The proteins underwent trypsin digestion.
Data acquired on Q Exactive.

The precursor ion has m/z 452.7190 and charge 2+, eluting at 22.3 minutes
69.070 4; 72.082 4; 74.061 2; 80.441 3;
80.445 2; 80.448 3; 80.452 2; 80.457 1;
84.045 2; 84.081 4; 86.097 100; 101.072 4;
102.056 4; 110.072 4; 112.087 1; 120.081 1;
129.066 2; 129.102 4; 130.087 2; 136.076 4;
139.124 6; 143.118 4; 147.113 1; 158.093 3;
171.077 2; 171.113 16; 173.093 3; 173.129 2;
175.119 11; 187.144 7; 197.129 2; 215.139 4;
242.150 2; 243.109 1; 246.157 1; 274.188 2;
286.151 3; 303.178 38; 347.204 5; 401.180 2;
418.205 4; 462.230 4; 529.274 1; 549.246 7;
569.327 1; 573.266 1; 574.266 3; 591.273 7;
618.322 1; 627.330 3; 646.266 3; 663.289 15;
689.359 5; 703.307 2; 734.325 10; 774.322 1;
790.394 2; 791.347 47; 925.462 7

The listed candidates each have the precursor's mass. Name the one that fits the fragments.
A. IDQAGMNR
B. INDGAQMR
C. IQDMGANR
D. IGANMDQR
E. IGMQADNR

Choose D, IGANMDQR. Per candidate, the matched b and y ions number 2 for A, 2 for B, 4 for C, 9 for D and 4 for E.

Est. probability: 0.99
Peaks accounted for: 86.097 immonium L/I, 791.347 y7, 303.178 y2, 171.113 b2, 663.289 y5, 175.119 y1, 734.325 y6, 549.246 y4, 418.205 y3, 143.118 a2, 101.072 immonium Q, 646.266 y5-NH3, 286.151 y2-NH3, 158.093 y1-NH3, 401.180 y3-NH3, 129.066 int. GA, 84.045 immonium Q-NH3, 242.150 b3, 112.087 immonium R-NH3, 774.322 y7-NH3, 243.109 int. GAN